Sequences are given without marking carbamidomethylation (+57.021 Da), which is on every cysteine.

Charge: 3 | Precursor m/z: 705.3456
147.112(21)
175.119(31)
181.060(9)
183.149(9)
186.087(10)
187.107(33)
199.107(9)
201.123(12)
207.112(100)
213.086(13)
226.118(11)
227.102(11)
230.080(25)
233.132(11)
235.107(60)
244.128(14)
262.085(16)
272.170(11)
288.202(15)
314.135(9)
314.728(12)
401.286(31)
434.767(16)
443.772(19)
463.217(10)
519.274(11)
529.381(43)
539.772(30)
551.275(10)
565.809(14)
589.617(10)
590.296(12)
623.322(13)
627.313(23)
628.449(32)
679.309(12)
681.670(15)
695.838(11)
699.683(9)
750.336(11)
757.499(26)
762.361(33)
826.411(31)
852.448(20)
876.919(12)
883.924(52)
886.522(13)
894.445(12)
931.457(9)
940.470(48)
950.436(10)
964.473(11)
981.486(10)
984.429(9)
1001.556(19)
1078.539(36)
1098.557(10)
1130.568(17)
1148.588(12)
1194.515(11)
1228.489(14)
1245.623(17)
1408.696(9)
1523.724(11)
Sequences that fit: {"AYLDKDYDEDEEVKIIR": 0.99}
Mods: none | Formula: C93H144N22O34 | Monoisotopic mass: 2113.0215 Da | Mass error: -3.1 ppm | Measured neutral mass: 2113.015 Da
Identified fragments: y1 at 175.119, a2 at 207.112, b2 at 235.107, int. DK at 244.128, y2 at 288.202, y5++ at 314.728, y3 at 401.286, y7-H2O++ at 434.767, y7++ at 443.772, b4 at 463.217, y4 at 529.381, y9++ at 565.809, y14+++ at 589.617, y10++ at 623.322, y15+++ at 627.313, y5 at 628.449, y16+++ at 681.670, y11-H2O++ at 695.838, y6 at 757.499, y12++ at 762.361, y13++ at 826.411, y14++ at 883.924, y7 at 886.522, y15-H2O++ at 931.457, y15++ at 940.470, b8 at 984.429, y8 at 1001.556, b10 at 1228.489, y10 at 1245.623, y11 at 1408.696, y12 at 1523.724

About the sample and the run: Digestion enzyme: trypsin.